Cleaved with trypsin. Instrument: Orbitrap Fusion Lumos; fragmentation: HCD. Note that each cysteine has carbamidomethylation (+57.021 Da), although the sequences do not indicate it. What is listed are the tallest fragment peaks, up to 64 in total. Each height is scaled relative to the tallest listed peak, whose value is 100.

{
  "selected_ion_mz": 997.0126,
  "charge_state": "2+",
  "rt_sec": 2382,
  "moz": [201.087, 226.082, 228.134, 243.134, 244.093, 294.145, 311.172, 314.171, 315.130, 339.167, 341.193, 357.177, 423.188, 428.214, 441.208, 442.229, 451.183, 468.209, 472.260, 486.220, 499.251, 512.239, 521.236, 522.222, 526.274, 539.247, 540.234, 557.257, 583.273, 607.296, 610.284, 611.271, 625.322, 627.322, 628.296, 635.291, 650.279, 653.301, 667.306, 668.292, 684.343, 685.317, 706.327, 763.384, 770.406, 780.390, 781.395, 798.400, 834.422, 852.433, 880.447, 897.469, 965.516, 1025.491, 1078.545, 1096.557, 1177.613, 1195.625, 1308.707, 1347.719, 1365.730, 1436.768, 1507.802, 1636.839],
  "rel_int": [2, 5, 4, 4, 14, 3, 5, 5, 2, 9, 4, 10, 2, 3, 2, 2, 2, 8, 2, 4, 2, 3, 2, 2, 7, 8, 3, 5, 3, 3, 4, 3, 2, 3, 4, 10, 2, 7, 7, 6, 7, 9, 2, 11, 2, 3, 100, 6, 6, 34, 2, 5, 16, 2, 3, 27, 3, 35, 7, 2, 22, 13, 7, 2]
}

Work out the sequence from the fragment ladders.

From precursor m/z 997.0126 and charge 2+, the neutral mass comes to 1992.011 Da.

For the y series, read from the C-terminus and start from water plus a proton (19.018):
y 341.193: +322.175 = unidentified residues
y 526.274: +185.081 = perhaps A + N, or G + Q (order unknown)
y 627.322: +101.048 = T
y 684.343: +57.021 = G
y 781.395: +97.052 = P
y 852.433: +71.038 = A
y 965.516: +113.083 = L/I
y 1096.557: +131.041 = M
y 1195.625: +99.068 = V
y 1308.707: +113.082 = L/I
y 1365.730: +57.023 = G
y 1436.768: +71.038 = A
y 1507.802: +71.034 = A
y 1636.839: +129.037 = E
Difference between MH+ and the last y ion: 356.18 = unidentified residues

b ions in order from the N-terminus, measured from a proton (1.007):
b2 244.093: +243.086 = perhaps D + Q, or E + N, or G + W (order unknown)
b3 357.177: +113.084 = L/I
b4 486.220: +129.043 = E
b5 557.257: +71.037 = A
b6 628.296: +71.039 = A
b7 685.317: +57.021 = G
b8 798.400: +113.083 = L/I
b9 897.469: +99.069 = V

Partial sequence: (243.086 Da)LEAAGLVMLAPGT(185.081 Da)(322.175 Da). L stands for leucine or isoleucine, which have the same mass.

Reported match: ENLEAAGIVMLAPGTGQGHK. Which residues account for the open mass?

243.086 = EN (calculated 243.086)
185.081 = GQ (calculated 185.080)
322.175 = GHK (calculated 322.175)
Peptide mass: 1992.010 Da (calculated).

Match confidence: 99%
Interpreted peaks: 201.087 = EA internal, 226.082 = b2-H2O, 228.134 = NL internal, 243.134 = LE internal, 244.093 = b2, 314.171 = LEA internal, 339.167 = b3-H2O, 341.193 = y3, 357.177 = b3, 428.214 = NLEA internal, 441.208 = PGTGQ internal, 468.209 = b4-H2O, 486.220 = b4, 526.274 = y5, 539.247 = b5-H2O, 540.234 = b5-NH3, 557.257 = b5, 610.284 = b6-H2O, 611.271 = b6-NH3, 627.322 = y6, 628.296 = b6, 667.306 = b7-H2O, 668.292 = b7-NH3, 684.343 = y7, 685.317 = b7, 763.384 = y8-H2O, 770.406 = a8, 780.390 = b8-H2O, 781.395 = y8, 798.400 = b8, 834.422 = y9-H2O, 852.433 = y9, 880.447 = b9-NH3, 897.469 = b9, 965.516 = y10, 1078.545 = y11-H2O, 1096.557 = y11, 1177.613 = y12-H2O, 1195.625 = y12, 1308.707 = y13, 1347.719 = y14-H2O, 1365.730 = y14, 1436.768 = y15, 1507.802 = y16, 1636.839 = y17